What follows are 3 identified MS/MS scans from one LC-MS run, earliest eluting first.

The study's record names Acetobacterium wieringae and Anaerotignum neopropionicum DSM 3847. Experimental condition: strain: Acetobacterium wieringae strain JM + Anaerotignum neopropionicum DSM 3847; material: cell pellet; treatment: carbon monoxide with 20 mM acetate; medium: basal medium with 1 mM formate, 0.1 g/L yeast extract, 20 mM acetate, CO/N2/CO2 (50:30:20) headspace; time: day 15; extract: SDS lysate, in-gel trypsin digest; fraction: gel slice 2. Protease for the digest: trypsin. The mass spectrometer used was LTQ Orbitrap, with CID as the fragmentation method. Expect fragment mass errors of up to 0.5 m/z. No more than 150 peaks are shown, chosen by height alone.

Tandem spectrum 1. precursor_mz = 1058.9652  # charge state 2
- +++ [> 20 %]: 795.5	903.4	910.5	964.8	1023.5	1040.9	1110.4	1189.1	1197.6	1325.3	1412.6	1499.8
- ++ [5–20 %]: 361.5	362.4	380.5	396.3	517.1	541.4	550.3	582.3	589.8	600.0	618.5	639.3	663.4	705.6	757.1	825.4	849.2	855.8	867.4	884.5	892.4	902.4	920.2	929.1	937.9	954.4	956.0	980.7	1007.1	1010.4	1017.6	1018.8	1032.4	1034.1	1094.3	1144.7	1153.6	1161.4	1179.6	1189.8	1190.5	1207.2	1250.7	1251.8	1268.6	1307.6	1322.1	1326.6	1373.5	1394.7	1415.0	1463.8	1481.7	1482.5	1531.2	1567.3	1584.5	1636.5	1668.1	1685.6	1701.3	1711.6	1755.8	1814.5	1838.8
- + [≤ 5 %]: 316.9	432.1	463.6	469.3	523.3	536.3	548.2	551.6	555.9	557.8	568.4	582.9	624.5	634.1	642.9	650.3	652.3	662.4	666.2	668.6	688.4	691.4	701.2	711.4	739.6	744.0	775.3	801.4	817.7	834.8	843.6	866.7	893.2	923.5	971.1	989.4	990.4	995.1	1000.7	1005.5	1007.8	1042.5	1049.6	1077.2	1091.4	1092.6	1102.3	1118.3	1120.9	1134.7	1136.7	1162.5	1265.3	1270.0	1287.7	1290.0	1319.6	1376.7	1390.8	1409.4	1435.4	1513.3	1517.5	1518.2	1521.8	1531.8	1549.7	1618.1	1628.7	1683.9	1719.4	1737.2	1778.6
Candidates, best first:
1) TSNEGESSGASSIDSGTSTTNK (99%)
Chemical formula: C80H133N25O42; Error: +5.6 ppm; Taxon: Acetobacterium wieringae; Precursor neutral mass: 2115.916 Da; Stretches of unproven order: T1-S2, N3-E4, S15-T17, S18-T19, T20-K22
Annotated peaks:
432.1 b4
550.3 y5
691.4 y7-NH3
775.3 b8-NH3
795.5 y8
902.4 b10-H2O
903.4 b10-NH3
910.5 y9
964.8 y20²⁺
989.4 b11-H2O
1005.5 y10-H2O
1023.5 y10
1110.4 y11
1190.5 b13-NH3
1197.6 y12
1268.6 y13
1307.6 y14-H2O
1325.3 y14
1412.6 y15
1481.7 y16-H2O
1499.8 y16
1549.7 b17-H2O
1628.7 y17
1636.5 b18-H2O
1685.6 y18
1755.8 b19
1838.8 b20-H2O

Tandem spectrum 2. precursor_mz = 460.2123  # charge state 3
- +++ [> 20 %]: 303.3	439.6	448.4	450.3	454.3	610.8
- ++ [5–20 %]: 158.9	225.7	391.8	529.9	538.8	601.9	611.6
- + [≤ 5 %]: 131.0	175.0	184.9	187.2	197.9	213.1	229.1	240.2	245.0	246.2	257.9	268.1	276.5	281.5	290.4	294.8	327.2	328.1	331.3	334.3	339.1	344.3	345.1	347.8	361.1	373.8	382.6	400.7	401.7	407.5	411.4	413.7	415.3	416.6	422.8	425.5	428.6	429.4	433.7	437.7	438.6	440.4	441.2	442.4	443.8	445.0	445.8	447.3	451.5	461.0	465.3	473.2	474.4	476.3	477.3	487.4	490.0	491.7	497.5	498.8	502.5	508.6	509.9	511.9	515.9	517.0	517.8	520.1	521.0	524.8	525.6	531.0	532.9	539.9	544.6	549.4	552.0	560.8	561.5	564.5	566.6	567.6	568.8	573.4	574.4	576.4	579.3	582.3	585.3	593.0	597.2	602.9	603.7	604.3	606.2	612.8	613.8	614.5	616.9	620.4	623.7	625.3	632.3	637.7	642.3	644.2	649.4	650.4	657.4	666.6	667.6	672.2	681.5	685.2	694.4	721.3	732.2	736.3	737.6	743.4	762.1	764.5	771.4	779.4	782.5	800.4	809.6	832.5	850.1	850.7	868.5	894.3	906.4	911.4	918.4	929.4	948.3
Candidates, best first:
1) GTGEKPDDEFGAR (99%)
Chemical formula: C57H87N17O23; Error: -0.7 ppm; Taxon: Acetobacterium wieringae; Precursor neutral mass: 1377.615 Da; Stretches of unproven order: P6-D8, G11-R13
Annotated peaks:
225.7 y4²⁺
303.3 y3
391.8 b8-H2O²⁺
441.2 y12³⁺
450.3 y4
451.5 y4+i
517.8 y9²⁺
529.9 b10-H2O²⁺
538.8 b10²⁺
573.4 y10-H2O²⁺
579.3 y5
582.3 y10²⁺
601.9 y11-H2O²⁺
610.8 y11²⁺
906.4 y8
929.4 b9

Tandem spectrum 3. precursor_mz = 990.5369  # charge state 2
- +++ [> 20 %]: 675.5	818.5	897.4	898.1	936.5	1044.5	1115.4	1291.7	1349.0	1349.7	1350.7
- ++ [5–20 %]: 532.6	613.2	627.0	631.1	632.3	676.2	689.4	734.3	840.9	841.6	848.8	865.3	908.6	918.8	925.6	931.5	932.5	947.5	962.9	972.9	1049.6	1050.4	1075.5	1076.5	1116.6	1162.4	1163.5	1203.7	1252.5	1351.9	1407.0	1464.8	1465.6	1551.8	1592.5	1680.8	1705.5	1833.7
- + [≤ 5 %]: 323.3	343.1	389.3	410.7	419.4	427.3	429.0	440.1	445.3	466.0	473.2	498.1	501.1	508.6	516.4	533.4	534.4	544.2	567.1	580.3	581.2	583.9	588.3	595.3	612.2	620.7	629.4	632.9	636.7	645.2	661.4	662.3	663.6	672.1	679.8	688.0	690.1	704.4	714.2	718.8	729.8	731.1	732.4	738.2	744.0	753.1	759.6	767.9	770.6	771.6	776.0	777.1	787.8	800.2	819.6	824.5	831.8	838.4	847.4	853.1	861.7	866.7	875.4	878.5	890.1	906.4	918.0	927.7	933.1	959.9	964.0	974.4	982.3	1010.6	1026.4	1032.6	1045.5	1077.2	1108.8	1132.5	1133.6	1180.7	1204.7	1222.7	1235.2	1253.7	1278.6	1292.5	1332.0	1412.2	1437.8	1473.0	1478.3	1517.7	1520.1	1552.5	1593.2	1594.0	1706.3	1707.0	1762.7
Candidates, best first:
1) SVLESDPHALIEGMLIGAK (90%)
Chemical formula: C87H146N22O28S; Error: +9.8 ppm; Precursor neutral mass: 1979.059 Da; Stretches of unproven order: S1-V2, P7-H8, M14-K19
Annotated peaks:
498.1 b5-H2O
613.2 b6-H2O
631.1 b6
632.3 y6
675.5 y13²⁺
689.4 y7
818.5 y8
819.6 y8+i
840.9 y16²⁺
847.4 b8-H2O
865.3 b8
897.4 y17²⁺
908.6 b18-H2O²⁺ or a9
931.5 y9
932.5 y9+i
936.5 b9
1044.5 y10
1045.5 y10+i
1049.6 b10
1115.4 y11
1116.6 y11+i
1162.4 b11
1163.5 b11+i
1291.7 b12
1292.5 b12+i
1349.7 y13
1350.7 y13+i
1464.8 y14
1465.6 y14+i
1551.8 y15
1680.8 y16